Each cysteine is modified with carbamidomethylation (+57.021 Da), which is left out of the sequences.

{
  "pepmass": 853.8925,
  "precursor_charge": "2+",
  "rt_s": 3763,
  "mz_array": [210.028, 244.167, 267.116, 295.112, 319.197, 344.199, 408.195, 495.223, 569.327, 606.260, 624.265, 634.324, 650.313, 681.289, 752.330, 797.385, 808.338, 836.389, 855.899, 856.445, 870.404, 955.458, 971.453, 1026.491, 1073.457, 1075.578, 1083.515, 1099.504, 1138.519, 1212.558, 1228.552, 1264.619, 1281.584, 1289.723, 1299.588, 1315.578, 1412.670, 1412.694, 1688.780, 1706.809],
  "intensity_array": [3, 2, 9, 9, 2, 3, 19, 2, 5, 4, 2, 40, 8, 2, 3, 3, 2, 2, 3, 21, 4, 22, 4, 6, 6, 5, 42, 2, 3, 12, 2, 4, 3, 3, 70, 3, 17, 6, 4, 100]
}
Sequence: M[Oxidation]FISEGATGYPSMTAK (very high)
PTMs: oxidation on M1
Calculated mass: 1705.7691 Da
Mass error: +0.8 ppm
Bonds covered: 9 of 15
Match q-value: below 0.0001
Protein match: Ketol-acid reductoisomerase (NADP(+)) (ilvC, Q3K6T1)
Organism: Pseudomonas fluorescens
Observed mass: 1705.770 Da
Fragment assignments: {"y3": 319.197, "y6": 634.324, "y7": 797.385, "y9": 955.458, "y10": 1026.491, "y11": 1083.515, "y12": 1212.558, "y13": 1299.588, "y14": 1412.670, "b2": 295.112, "b3": 408.195, "b4": 495.223, "b5": 624.265, "b6": 681.289, "b7": 752.330, "b10": 1073.457, "y8-H2O": 836.389, "y13-H2O": 1281.584, "b3-CH4SO": 344.199, "b5-H2O": 606.260, "a2": 267.116}

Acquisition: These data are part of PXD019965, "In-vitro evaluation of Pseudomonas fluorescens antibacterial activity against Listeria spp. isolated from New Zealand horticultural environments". In terms of species, the sample is from Pseudomonas fluorescens. Sample details: material: cells; medium: BHI broth; time: 24 h growth; extract: whole-cell lysate, tryptic digest. The peptides result from digestion with trypsin. Acquired on TripleTOF 6600.